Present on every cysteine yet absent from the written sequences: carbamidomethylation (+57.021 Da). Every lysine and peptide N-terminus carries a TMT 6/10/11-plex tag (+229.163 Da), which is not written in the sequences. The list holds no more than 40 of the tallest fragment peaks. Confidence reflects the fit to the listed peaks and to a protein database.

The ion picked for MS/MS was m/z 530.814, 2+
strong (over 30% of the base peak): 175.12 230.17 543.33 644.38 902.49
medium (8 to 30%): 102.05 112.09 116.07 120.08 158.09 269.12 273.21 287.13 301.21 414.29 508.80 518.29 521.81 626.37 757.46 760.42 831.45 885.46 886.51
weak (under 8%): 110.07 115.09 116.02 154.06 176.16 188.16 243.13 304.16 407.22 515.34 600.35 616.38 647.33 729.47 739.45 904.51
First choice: ALETIER
Certainty: very strong
Runners-up: n/a
Formula: C43[13C]4H82N11[15N]O15 | Share of listed intensity explained: 72% | Taxon: Nematostella vectensis
Assigned peaks: [(175.12, "y1+"), (304.16, "y2+"), (518.29, "y4+"), (647.33, "y5+"), (760.42, "y6+"), (301.21, "b1+"), (414.29, "b2+"), (543.33, "b3+"), (644.38, "b4+"), (757.46, "b5+"), (886.51, "b6+"), (158.09, "y1-NH3+"), (287.13, "y2-NH3+"), (626.37, "b4-H2O+"), (739.45, "b5-H2O+"), (273.21, "a1+"), (515.34, "a3+"), (616.38, "a4+"), (729.47, "a5+"), (521.81, "prec-H2O++"), (243.13, "int. LE"), (102.05, "Imm-E"), (112.09, "Imm-R-NH3"), (230.17, "cleaved tag")]

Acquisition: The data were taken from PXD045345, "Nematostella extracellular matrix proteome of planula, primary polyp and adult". The sample material stems from Nematostella vectensis. Cleavage enzyme: trypsin. Which instrument? Q Exactive.